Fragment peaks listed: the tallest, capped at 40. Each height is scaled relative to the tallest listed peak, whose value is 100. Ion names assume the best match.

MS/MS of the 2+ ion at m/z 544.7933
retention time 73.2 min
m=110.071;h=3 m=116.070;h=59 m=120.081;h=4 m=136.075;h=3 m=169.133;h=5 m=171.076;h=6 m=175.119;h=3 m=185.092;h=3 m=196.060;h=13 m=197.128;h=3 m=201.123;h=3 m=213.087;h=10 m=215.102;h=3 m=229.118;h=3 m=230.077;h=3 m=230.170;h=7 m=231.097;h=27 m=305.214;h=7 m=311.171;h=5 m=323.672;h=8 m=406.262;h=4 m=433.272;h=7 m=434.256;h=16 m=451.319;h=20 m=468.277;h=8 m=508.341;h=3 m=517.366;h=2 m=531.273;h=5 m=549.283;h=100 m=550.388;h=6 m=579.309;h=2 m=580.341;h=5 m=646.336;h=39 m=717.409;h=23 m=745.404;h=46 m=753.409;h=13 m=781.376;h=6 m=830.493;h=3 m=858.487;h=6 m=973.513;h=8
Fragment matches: y1 (116.070); y2 (231.097); b1 (434.256); b2 (549.283); b3 (646.336); b4 (745.404); b5 (858.487); b6 (973.513); y2-18 (213.087); b2-18 (531.273); a1 (406.262); a4 (717.409); a5 (830.493); internal PV-28 (169.133); internal PV (197.128); internal LD-28 (201.123); internal LD (229.118); cleaved tag (305.214)
Rank 1: (tmtpro)-EDPVLDP
Chance of being right: 99%
Modifications: a TMTpro tag on the N-terminus
Error: -0.1 ppm
Matched intensity: 73%
Bond coverage: 6 of 6
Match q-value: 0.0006
Residues the ladder does not order: none

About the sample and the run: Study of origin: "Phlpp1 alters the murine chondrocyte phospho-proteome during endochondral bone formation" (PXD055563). The biological source of the sample is Mus musculus. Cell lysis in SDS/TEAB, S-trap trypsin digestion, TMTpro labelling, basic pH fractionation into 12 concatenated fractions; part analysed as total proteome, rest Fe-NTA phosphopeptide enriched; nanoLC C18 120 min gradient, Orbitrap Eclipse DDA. Sample conditions: material: chondrocytes; extract: total protein (unenriched); fraction: 04. Digested with trypsin.